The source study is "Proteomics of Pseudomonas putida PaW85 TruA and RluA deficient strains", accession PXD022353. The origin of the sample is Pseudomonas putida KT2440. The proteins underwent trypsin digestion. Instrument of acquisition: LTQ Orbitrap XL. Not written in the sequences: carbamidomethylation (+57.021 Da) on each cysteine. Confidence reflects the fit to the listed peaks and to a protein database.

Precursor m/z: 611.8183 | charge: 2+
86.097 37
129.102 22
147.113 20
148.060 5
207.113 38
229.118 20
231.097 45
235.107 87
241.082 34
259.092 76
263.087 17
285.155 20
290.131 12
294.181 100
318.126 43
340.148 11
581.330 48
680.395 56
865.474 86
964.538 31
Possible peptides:
#1 EEVGQVSTVFK: almost certain, 99%
Elemental formula: C54H87N13O19; Calculated monoisotopic mass: 1221.6241 Da; Mass error: -1.7 ppm; Explained intensity: 70%; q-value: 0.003; From protein: CreA protein (PP_0692, Q88Q06); Location: 22-32; Protein's organism: Pseudomonas putida; Precursor neutral mass: 1221.622 Da; Cleavage: one end was not made by the enzyme; Stretches of unproven order: G4-Q5, S7-V9
Fragment assignments:
86.097 37 unknown
129.102 22 y1-H2O
147.113 20 y1
148.060 5 unknown
207.113 38 unknown
229.118 20 int(EV)
231.097 45 a2
235.107 87 unknown
241.082 34 b2-H2O
259.092 76 b2
263.087 17 unknown
285.155 20 int(VGQ)
290.131 12 unknown
294.181 100 y2
318.126 43 unknown
340.148 11 b3-H2O
581.330 48 y5
680.395 56 y6
865.474 86 y8
964.538 31 y9